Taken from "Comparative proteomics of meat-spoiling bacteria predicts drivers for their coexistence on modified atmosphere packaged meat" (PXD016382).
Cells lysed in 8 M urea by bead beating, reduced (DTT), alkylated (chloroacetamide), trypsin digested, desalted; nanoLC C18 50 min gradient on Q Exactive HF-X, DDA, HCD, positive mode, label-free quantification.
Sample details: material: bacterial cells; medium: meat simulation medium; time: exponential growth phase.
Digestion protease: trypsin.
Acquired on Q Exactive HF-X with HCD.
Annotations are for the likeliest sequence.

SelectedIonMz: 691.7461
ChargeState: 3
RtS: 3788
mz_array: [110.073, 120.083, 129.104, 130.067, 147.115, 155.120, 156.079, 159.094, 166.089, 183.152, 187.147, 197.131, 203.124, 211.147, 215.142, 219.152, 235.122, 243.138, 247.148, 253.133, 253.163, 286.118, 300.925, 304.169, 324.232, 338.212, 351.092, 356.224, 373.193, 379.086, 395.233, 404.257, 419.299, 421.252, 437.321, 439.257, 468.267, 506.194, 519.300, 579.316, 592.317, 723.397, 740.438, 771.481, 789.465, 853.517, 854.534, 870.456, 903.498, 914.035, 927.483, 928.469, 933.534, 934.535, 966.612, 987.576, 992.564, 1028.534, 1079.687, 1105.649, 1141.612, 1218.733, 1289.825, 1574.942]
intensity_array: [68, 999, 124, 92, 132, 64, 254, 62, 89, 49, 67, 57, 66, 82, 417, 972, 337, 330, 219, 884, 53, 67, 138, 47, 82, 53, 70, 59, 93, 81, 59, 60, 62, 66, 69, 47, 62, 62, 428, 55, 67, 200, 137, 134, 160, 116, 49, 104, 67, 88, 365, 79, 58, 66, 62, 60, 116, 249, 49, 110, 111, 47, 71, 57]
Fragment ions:
y1: 156.079
y2: 253.133
y8^2+: 468.267
y9: 992.564
y10: 1105.649
y11: 1218.733
y14^2+: 771.481
y17^2+: 914.035
b2: 247.148
b3: 304.169
b14^2+: 740.438
y2-18: 235.122
a2: 219.152
internal PI-28: 183.152
internal PI: 211.147
internal GNN: 286.118
internal PIL: 324.232
internal PILL: 437.321
internal DLLP: 439.257
H immonium: 110.073
F immonium: 120.083
Proposed peptides:
* FVGNNPILLLGNKVDLLPH	0.99
PTMs: none
Mass error: +18.4 ppm
Matched intensity: 50%
Bond coverage: 10 of 18
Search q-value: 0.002
Protein match: Potassium-dependent GTPase involved in ribosome 30S assembly (yqeH, A0A1D2KYZ3)
Species: Brochothrix thermosphacta
Neutral mass: 2072.216 Da
Order taken from the database: F1-V2, P6-L8, N12-V14, D15-L17